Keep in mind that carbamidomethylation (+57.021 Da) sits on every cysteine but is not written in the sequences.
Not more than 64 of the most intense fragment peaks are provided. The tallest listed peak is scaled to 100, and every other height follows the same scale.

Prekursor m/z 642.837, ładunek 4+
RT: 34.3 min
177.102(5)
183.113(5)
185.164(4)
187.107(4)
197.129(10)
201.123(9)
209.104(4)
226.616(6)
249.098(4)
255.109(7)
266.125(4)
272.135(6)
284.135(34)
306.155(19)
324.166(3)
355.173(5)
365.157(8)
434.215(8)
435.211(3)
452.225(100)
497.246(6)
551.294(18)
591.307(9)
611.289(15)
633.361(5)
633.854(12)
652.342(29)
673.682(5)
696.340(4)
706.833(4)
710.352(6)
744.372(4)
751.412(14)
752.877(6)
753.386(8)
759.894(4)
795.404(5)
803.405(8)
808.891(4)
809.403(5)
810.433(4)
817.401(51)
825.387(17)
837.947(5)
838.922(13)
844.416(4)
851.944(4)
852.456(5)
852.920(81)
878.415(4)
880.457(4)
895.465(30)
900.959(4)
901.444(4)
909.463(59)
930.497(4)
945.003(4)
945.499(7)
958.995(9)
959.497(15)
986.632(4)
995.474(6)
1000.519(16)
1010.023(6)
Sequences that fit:
1) DRPQNVDISRPPEEALVTVPAHQ, probability 99%
Mods: none
Molecular formula: C110H178N34O37
Calculated mass: 2567.3092 Da
Intensity explained: 74%
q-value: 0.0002
Observed mass: 2567.319 Da
Peak assignments: 183.113: internal-IS-H2O | 197.129: internal-VP | 201.123: internal-IS | 209.104: internal-AH | 226.616: y4²⁺ | 255.109: b2-NH3 | 266.125: y2-H2O | 272.135: b2 | 284.135: y2 | 306.155: internal-PAH | 355.173: y3 | 434.215: y4-H2O | 452.225: y4 | 497.246: b4 | 551.294: y5 | 591.307: b10²⁺ | 611.289: b5 | 652.342: y6 | 710.352: b6 | 744.372: b13-NH3²⁺ | 751.412: y7 | 752.877: b13²⁺ | 808.891: b14-NH3²⁺ | 817.401: b14²⁺ | 825.387: b7 | 852.920: b15²⁺ | 909.463: b16²⁺ | 958.995: b17²⁺ | 959.497: b17²⁺+i | 1000.519: b18-H2O²⁺

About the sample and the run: Source organism: Homo sapiens. Proteolysis: trypsin. MS2 spectra: HCD, acquired on Q Exactive.